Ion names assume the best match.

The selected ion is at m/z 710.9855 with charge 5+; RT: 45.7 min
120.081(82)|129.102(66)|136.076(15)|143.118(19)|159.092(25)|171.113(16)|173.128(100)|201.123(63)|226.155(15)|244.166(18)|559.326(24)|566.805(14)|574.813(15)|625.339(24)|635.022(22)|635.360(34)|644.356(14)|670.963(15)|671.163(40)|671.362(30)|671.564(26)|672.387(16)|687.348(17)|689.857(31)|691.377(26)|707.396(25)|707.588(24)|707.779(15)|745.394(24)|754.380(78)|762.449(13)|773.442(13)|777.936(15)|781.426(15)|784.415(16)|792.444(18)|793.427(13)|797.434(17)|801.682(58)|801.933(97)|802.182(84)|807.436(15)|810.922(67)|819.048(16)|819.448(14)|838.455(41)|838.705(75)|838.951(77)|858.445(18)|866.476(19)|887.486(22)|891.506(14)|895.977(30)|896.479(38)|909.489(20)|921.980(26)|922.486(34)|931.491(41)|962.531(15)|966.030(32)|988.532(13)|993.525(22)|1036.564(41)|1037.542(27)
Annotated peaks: 173.13 is a2; 120.08 is immonium F; 754.38 is y12^2; 810.92 is y13^2; 129.10 is y1-H2O; 201.12 is b2; 1036.56 is y18^2; 931.49 is y16^2; 671.16 is y29^5 iso1; 896.48 is y15^2 iso1; 922.49 is y16-H2O^2; 966.03 is b18^2; 689.86 is y11^2; 895.98 is y15^2; 671.36 is y29^5 iso2; 691.38 is y18^3; 671.56 is y29^5 iso3; 159.09 is immonium W; 625.34 is y10^2; 707.59 is precursor-NH3^5; 993.53 is y26^3; 909.49 is b17^2; 143.12 is internal-GI-CO; 244.17 is y2; 858.45 is y14-H2O^2; 171.11 is internal-GI; 670.96 is y29^5; 574.81 is y9^2; 962.53 is y8; 226.16 is y2-H2O; 807.44 is y21^3; 136.08 is immonium Y; 891.51 is y7; 644.36 is b18^3; 762.45 is y6
Match: SLFPKSEVDKYGKPLAGIIEETWAEFSRKPK
P(correct): 0.99
Chemical formula: C165H256N40O47
Calculated mass: 3549.8872 Da
Explained intensity: 57%
Bond coverage: 16 of 30
Protein: Thioredoxin family protein (Amuc_0852, B2UQF0)
Location: 160-190
Taxon: Akkermansia muciniphila
Neutral mass: 3549.891 Da
Order not fixed by the main ion series: S1-L2, F3-K5, S6-K10, Y11-K13, P14-L15, F26-K29, P30-K31

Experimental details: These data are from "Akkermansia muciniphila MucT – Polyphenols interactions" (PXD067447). Sample: Akkermansia muciniphila ATCC BAA-835. The digesting enzyme was trypsin. Note that the data were acquired on Orbitrap Exploris 480 with HCD fragmentation.